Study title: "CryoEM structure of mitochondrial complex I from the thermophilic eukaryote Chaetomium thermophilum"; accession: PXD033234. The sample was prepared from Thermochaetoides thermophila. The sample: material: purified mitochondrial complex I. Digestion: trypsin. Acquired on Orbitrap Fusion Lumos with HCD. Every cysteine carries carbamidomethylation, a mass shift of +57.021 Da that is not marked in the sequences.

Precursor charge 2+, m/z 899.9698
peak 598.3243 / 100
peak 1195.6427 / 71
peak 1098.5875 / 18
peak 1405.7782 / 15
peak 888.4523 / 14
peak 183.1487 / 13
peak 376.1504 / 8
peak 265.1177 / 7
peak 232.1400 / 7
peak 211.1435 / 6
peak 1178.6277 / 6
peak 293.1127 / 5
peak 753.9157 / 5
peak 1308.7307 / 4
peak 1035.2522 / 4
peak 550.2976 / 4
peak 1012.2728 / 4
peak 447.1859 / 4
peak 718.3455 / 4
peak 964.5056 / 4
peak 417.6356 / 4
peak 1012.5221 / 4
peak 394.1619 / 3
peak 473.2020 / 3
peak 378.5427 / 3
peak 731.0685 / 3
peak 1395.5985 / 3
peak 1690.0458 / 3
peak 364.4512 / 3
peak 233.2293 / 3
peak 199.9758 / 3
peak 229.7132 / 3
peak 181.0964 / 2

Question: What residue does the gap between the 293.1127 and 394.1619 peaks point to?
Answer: The distance between the peaks is 101.0492, which fits the residue mass of threonine (T), 101.0477.

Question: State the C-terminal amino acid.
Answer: Arginine, i.e. R.

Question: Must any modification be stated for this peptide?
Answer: Nope.

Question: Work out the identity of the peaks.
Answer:
ion	m/z
y12++	598.3243
y12	1195.6427
y11	1098.5875
y14	1405.7782
y9	888.4523
PL-CO internal	183.1487
b3-H2O	376.1504
a2	265.1177
y2	232.1400
PL internal	211.1435
b2	293.1127
y15++	753.9157
y13	1308.7307
y7	718.3455
b3	394.1619
b4-H2O	473.2020

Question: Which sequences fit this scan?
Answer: EYTPLPPLGIQASAEGR
Confidence: 0.99

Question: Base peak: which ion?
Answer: m/z 598.3243, ion y12++, the last 12 residues (PPLGIQASAEGR), charge 2+.

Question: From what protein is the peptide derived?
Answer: FAD-binding FR-type domain-containing protein (CTHT_0067640, G0SGU8, Chaetomium thermophilum), residues 93 to 109.